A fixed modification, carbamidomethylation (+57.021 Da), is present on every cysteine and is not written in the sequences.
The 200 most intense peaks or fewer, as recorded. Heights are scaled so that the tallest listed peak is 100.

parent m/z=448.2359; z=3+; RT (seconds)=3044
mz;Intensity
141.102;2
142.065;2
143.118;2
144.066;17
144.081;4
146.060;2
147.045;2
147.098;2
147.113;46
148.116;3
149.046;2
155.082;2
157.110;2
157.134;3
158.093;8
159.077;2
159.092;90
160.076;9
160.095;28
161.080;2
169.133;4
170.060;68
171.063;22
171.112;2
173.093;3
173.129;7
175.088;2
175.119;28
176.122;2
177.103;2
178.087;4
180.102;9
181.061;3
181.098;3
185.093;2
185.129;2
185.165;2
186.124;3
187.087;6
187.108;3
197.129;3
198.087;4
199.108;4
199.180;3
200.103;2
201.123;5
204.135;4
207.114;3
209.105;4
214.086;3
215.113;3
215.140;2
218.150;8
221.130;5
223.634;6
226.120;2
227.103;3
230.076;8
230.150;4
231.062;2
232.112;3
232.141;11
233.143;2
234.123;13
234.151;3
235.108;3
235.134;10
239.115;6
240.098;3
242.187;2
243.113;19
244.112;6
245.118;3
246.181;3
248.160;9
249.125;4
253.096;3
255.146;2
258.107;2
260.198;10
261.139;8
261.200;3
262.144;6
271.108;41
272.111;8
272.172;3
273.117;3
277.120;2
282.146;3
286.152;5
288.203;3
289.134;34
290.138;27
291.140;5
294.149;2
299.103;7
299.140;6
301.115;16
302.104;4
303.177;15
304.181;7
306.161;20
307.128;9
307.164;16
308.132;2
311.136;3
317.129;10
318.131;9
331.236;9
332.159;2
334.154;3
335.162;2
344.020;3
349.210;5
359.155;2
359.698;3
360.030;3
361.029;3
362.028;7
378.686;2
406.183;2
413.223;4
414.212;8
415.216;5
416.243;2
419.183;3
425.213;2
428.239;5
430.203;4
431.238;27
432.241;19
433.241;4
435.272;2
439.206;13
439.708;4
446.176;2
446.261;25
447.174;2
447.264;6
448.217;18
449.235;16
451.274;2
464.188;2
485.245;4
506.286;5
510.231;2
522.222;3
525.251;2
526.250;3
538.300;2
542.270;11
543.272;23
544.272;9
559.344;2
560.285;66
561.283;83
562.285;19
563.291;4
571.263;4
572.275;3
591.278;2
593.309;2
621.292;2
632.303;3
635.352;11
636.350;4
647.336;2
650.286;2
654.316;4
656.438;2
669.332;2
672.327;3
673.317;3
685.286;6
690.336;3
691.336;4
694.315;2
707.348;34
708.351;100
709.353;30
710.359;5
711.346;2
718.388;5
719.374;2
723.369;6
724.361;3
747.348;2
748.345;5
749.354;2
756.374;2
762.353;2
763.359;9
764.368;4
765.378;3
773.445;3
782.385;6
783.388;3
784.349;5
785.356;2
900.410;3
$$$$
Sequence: YYDKDVLPTTK
Probability: 0.90
Mods: none | Monoisotopic mass: 1341.6816 Da | Intensity explained: 8%
Interpreted peaks: y1 147.113, y1 13C 148.116, y4²⁺ 223.634, y2-H2O 230.150, y2 248.160, b4-NH3²⁺ 277.120, a2 299.140, y3 349.210, y4 446.261, y4 13C 447.264, y8²⁺ 451.274, y5 559.344, b5 685.286, y7 773.445, b6 784.349, b6 13C 785.356

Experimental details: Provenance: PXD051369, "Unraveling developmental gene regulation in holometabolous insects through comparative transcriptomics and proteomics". The sample under study is from Bombyx mori. Sample conditions: material: whole animal; time: egg, freshly laid (white); stage: egg. Proteins were proteolysed with trypsin. The instrument in this experiment was Orbitrap Exploris 480; ions were fragmented by HCD.